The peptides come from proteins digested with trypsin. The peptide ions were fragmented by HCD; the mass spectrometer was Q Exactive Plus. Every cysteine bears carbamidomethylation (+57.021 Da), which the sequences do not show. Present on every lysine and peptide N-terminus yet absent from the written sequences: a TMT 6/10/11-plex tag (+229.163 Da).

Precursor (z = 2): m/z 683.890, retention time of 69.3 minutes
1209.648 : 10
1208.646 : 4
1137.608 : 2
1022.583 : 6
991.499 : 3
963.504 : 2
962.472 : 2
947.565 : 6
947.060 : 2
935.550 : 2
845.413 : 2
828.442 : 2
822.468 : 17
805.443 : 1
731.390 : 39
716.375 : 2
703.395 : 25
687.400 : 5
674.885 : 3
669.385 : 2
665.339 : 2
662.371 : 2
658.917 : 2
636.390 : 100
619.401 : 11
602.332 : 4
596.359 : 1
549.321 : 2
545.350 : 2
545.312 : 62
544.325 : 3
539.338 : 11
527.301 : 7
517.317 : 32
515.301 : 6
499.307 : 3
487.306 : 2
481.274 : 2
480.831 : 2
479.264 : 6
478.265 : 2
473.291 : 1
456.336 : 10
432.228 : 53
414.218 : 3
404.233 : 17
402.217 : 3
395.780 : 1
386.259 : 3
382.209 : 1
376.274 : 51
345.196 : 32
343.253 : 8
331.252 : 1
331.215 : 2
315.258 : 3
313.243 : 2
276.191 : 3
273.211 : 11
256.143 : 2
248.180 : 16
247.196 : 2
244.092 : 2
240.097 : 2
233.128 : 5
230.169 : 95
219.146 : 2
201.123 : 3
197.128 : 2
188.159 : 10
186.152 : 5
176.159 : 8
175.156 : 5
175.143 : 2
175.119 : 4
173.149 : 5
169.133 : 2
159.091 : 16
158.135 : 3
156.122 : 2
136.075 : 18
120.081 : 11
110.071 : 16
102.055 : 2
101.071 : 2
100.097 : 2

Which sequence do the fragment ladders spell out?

From precursor m/z 683.890 and charge 2+, the neutral mass comes to 1365.765 Da.

Beginning at water plus a proton (19.018), read the y ions from the C-terminus:
y1 376.274: +357.256 = K(+229.16)
y2 539.338: +163.064 = Y
y3 636.390: +97.052 = P
y4 822.468: +186.078 = W
y5 935.550: +113.082 = L/I
y6 1022.583: +87.033 = S
Subtracting the last y ion from MH+: 344.19 = D with the terminal +229.16

From a start of one proton (1.007), the b ions read from the N-terminal end:
b1 345.196: +344.189 = D with the terminal +229.16
b2 432.228: +87.032 = S
b3 545.312: +113.084 = L/I
b4 731.390: +186.078 = W
b5 828.442: +97.052 = P
b6 991.499: +163.057 = Y
Beyond the last b ion, up to the whole peptide (MH+, less water): 357.26 = K(+229.16)

Peptide: DSLWPYK | calculated mass: 1365.770 Da. These steps cannot tell L from I.

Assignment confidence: 0.99
Peak assignments: 376.274 -> y1 | 539.338 -> y2 | 636.390 -> y3 | 822.468 -> y4 | 935.550 -> y5 | 1022.583 -> y6 | 345.196 -> b1 | 432.228 -> b2 | 545.312 -> b3 | 731.390 -> b4 | 828.442 -> b5 | 991.499 -> b6 | 805.443 -> y4-17 | 414.218 -> b2-18 | 527.301 -> b3-18 | 404.233 -> a2 | 517.317 -> a3 | 703.395 -> a4 | 963.504 -> a6 | 674.885 -> prec-18^2 | 201.123 -> internal SL | 136.075 -> imm Y | 159.091 -> imm W | 230.169 -> whole tag